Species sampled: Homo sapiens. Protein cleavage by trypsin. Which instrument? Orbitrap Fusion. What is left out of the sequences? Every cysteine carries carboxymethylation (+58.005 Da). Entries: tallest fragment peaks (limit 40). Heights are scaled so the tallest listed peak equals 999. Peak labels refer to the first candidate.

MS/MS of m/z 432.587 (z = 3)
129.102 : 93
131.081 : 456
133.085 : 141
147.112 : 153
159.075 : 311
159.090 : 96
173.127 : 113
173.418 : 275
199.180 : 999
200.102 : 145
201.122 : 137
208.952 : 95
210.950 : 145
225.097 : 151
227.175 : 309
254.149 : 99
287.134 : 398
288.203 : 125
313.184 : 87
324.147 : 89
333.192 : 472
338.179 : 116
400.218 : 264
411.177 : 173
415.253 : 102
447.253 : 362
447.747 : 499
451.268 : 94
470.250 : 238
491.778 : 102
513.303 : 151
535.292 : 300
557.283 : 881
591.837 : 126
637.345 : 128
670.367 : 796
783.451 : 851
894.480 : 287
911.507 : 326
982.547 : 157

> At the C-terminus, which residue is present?
Lysine (K).

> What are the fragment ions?
147.112 y1, 333.192 y2, 470.250 y3, 557.283 y4, 670.367 y5, 783.451 y6, 911.507 y7, 982.547 y8, 491.778 y8²⁺, 535.292 y9²⁺, 591.837 y10²⁺, 227.175 b2, 513.303 b5, 129.102 y1-H2O, 894.480 y7-NH3, 447.253 y7-H2O²⁺, 447.747 y7-NH3²⁺, 199.180 a2, 131.081 int(SA-CO), 159.075 int(SA), 173.127 int(LS-CO), 200.102 int(AQ), 201.122 int(LS), 225.097 int(SH), 287.134 int(SAQ), 313.184 int(AQL), 324.147 int(HW), 338.179 int(ISH), 400.218 int(LSAQ), 411.177 int(SHW), 451.268 int(LISH), 159.090 imm. W

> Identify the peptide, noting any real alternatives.
ILSAQLISHWK
Est. probability: 0.99

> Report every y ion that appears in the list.
y1, y2, y3, y4, y5, y6, y7, y8, y9 and y10.

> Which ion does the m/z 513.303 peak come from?
The peak at m/z 513.303 is the ion b5, which here means the first 5 residues (ILSAQ), charge 1+.

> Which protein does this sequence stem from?
Plasminogen activator inhibitor 1 (SERPINE1, P05121), residues 276 to 286.